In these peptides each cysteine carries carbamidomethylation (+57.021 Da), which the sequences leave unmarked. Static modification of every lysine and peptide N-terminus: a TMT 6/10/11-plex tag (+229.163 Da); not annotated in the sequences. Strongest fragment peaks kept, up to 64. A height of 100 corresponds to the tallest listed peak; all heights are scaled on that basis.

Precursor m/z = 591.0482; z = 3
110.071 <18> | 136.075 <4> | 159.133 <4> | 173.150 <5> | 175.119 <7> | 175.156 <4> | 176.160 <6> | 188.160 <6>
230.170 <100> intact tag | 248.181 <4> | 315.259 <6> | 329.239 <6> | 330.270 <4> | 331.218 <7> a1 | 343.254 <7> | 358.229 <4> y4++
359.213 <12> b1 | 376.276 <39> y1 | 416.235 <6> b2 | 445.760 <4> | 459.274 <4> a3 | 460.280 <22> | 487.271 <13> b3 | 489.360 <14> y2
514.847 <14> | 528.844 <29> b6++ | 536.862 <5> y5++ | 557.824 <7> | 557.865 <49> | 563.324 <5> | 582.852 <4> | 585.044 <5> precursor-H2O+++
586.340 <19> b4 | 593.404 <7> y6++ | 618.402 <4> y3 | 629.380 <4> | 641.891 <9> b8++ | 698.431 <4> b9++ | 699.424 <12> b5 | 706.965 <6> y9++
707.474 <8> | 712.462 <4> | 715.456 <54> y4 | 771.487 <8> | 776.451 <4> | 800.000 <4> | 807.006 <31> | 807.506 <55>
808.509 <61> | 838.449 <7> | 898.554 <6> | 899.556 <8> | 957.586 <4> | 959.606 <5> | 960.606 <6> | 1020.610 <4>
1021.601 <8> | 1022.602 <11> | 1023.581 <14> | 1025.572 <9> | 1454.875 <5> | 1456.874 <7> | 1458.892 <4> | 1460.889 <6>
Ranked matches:
  EGAVLKPELK - 99%
Mods: only the fixed ones
Molecular formula: C73[13C]12H146N15[15N]3O21
Monoisotopic mass: 1770.1224 Da
Precursor mass error: +0.2 ppm
Residues whose order the peaks leave open: none

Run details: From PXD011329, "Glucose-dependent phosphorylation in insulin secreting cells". Sample from Rattus norvegicus. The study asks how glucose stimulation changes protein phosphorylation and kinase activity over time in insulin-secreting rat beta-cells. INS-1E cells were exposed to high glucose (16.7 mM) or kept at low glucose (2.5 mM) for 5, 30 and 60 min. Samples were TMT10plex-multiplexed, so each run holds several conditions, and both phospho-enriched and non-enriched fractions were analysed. Experimental condition: strain: INS-1E; material: cell lysate; medium: Krebs-Ringer bicarbonate HEPES buffer; multiplexed conditions: high glucose 16.7 mM and low glucose 2.5 mM at 5, 30 and 60 min. Protease for the digest: trypsin. The experiment used LTQ Orbitrap Elite as its mass spectrometer.